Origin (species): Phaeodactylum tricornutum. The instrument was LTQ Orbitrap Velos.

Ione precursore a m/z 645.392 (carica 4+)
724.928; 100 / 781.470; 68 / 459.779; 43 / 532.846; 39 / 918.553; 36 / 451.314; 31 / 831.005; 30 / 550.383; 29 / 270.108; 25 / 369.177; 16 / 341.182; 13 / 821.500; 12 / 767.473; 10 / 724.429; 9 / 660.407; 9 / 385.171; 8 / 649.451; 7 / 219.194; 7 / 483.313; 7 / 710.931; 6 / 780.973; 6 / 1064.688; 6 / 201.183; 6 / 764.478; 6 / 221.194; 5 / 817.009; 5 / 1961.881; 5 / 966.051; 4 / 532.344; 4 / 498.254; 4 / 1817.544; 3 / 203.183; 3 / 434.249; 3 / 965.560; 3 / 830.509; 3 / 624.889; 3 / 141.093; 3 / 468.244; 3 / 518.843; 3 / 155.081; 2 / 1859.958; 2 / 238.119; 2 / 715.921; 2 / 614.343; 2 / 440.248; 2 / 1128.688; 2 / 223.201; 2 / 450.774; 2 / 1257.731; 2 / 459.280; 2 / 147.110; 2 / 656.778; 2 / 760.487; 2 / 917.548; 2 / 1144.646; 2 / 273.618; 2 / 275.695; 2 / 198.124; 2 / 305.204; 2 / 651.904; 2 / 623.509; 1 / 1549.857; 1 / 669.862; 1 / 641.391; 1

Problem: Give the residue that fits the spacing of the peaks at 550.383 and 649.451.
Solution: The residue mass of valine (V) is 99.068, which matches the gap of 99.068.

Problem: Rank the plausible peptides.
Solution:
1. (+304.21)-EVK(+304.21)VPSAELVPGDVVK(+304.21) (prob. 99%)

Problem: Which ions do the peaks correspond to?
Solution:
ion	m/z
int. PG	155.081
int. PGD	270.108
y2(2+)	275.695
int. VPGD	369.177
int. PSAE	385.171
b1	434.249
y6-H2O(2+)	450.774
y1	451.314
y6(2+)	459.779
int. PGDVV	468.244
b3(2+)	483.313
int. PSAEL	498.254
b4(2+)	532.846
y2	550.383
b6(2+)	624.889
y3	649.451
b7(2+)	660.407
b8-H2O(2+)	715.921
b8(2+)	724.928
y4	764.478
b9(2+)	781.470
y5	821.500
b10(2+)	831.005
y6	918.553
b13(2+)	965.560
b13(2+) M+1	966.051
b4	1064.688